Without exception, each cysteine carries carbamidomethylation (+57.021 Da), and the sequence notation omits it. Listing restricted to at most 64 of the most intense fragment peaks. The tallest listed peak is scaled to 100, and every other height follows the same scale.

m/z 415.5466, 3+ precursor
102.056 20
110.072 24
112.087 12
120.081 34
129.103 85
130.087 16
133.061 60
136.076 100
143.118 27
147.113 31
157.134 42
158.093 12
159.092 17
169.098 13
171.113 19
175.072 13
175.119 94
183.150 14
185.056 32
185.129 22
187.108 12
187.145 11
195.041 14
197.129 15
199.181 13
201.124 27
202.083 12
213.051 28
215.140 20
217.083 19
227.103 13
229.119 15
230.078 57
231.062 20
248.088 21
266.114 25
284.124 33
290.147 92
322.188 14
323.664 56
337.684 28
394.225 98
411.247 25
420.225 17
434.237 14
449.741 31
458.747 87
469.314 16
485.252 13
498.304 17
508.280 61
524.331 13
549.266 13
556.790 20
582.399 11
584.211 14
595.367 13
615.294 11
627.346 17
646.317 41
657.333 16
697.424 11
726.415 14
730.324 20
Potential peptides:
- DNVEIIRDDR (very high)
Modifications: none | Theoretical neutral mass: 1243.6157 Da | Precursor error: +1.8 ppm | Bond coverage: 6 of 9 | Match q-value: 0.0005 | Neutral mass: 1243.618 Da | Residues the ladder does not order: D1-N2, I6-D8
Matched peaks: 102.056 (imm(E)) | 112.087 (imm(R-NH3)) | 158.093 (y1-NH3) | 175.119 (y1) | 202.083 (a2) | 213.051 (b2-NH3) | 230.078 (b2) | 290.147 (y2) | 337.684 (y5^2) | 394.225 (y6^2) | 449.741 (y7-H2O^2) | 458.747 (y7^2) | 498.304 (int IIRD) | 508.280 (y8^2) | 556.790 (y9-NH3^2) | 657.333 (y5-NH3)

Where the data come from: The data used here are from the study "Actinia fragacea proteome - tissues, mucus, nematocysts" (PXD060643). Derived from Actinia fragacea. The proteins were cleaved with trypsin. Fragmentation was carried out by HCD, with Q Exactive HF as the instrument.